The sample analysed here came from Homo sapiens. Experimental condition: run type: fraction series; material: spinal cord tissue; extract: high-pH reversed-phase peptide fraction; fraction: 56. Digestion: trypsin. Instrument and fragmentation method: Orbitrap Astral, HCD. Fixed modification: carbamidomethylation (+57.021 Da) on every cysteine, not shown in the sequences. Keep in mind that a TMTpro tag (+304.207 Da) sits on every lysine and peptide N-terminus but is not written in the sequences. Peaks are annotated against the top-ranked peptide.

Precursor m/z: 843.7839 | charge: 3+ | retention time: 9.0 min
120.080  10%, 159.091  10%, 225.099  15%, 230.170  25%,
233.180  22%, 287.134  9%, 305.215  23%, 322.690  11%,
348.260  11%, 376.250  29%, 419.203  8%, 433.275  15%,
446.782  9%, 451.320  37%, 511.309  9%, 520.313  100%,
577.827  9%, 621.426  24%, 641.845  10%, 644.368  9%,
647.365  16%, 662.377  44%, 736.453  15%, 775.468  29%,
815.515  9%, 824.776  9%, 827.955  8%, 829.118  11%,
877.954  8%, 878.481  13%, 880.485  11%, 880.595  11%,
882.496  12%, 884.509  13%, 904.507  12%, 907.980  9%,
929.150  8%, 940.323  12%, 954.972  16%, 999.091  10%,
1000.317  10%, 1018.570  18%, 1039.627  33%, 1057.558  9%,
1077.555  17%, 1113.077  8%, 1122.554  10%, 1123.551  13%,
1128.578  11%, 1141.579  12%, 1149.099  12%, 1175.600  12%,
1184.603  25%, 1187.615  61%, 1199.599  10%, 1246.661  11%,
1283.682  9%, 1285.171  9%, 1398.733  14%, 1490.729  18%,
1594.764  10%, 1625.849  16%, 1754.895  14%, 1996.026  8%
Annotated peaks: 451.320 y1 +K, 621.426 y3 +GL, 736.453 y4 +D, 446.782 y5 2+ +R, 1039.627 y6 +F, 520.313 y6 2+, 577.827 y7 2+ +D, 1283.682 y8 +E, 1398.733 y9 +D, 1625.849 y11 +NI, 1754.895 y12 +E, 877.954 y12 2+, 1996.026 y14 +QI, 1077.555 y16 2+ +GT, 376.250 b1 +A, 433.275 b2 +G, 662.377 b4 +TQ, 775.468 b5 +I, 904.507 b6 +E, 1246.661 b9 +NID, 1490.729 b11 +ED, 954.972 b14 2+ +FRD, 511.309 y6-H2O 2+, 644.368 b4-H2O, 348.260 a1, 287.134 int GTQ, 419.203 int DFR, 120.080 imm. F, 305.215 tag ion
Ranked matches:
1. AGTQIENIDEDFRDGLK [confident, 99%]
Molecular formula: C97[13C]14H179N25[15N]4O37
Share of listed intensity explained: 54%
Backbone bonds with an ion: 14 of 16
Protein's organism: Homo sapiens
Precursor neutral mass: 2528.330 Da
Residues the ladder does not order: N7-I8, G15-L16